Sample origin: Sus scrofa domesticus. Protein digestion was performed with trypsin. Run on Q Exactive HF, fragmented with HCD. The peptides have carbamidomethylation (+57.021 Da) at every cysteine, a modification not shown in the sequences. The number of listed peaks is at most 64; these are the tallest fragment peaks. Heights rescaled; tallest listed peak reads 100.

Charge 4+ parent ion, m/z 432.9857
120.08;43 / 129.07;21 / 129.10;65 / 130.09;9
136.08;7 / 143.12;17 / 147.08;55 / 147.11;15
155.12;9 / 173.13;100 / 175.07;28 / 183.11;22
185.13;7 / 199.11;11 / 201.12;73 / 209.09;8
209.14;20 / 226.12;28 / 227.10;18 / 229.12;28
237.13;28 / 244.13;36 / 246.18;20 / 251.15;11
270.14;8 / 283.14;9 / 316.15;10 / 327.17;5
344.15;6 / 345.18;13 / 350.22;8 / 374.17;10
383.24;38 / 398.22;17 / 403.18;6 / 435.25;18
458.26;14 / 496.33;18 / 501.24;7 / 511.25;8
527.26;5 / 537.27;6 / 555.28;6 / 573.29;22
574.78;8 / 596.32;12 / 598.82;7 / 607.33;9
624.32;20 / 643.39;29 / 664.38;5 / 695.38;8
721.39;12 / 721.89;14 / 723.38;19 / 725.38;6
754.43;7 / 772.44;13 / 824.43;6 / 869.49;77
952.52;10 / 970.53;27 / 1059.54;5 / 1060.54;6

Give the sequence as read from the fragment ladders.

The precursor, m/z 432.9857 with charge state 4+, has neutral mass 1727.914 Da.

Stepping through the y ions from the C-terminus, beginning from water plus a proton (19.018):
y1 147.11: +128.09 = K
y2 246.18: +99.07 = V
y3 383.24: +137.06 = H
y4 496.33: +113.09 = L/I
y5 643.39: +147.06 = F
y6 772.44: +129.05 = E
y7 869.49: +97.05 = P
y8 970.53: +101.04 = T
Gap between the last y ion and the whole peptide (MH+): 758.39 = a gap (residues unknown)

b fragments, read from the N-terminus, starting with one proton (1.007):
b2 175.07: +174.06 = perhaps S + S
b4 403.18: +228.11 = a gap that could be D + L/I, or E + V, or M + P

Joining the ladders at b 403.18 and y 970.53: 356.22 = a gap (residues unknown)

The steps fix [174.06 Da][228.11 Da][356.22 Da]TPEFLHVK, where a mass stands for residues that they leave open. Leu and Ile weigh the same, so both are written L.

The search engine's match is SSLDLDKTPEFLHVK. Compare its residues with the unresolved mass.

174.06: SS, 174.064 by calculation
228.11: LD, 228.111 by calculation
356.22: LDK, 356.206 by calculation
The peptide's calculated mass is 1727.909 Da.

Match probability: 99%
Interpreted peaks:
| m/z | ion |
|---|---|
| 869.49 | y7 |
| 129.10 | y1-18 |
| 147.08 | a2 |
| 120.08 | imm. F |
| 383.24 | y3 |
| 643.39 | y5 |
| 175.07 | b2 |
| 970.53 | y8 |
| 246.18 | y2 |
| 624.32 | int(PEFLH) |
| 723.38 | int(PEFLHV) |
| 496.33 | y4 |
| 435.25 | y7^2 |
| 398.22 | int(FLH) |
| 147.11 | y1 |
| 458.26 | int(LDKT) |
| 721.89 | y12^2 isotope |
| 772.44 | y6 |
| 345.18 | int(DKT) |
| 721.39 | y12^2 |
| 952.52 | y8-18 |
| 316.15 | int(SLD) |
| 374.17 | int(PEF) |
| 607.33 | y10^2 |
| 130.09 | y1-17 |
| 350.22 | int(LHV) |
| 270.14 | b3-18 |
| 754.43 | y6-18 |
| 598.82 | y10-17^2 |
| 403.18 | b4 |
| 344.15 | int(DLD) |
| 527.26 | int(EFLH) |
| 327.17 | int(DKT-18) |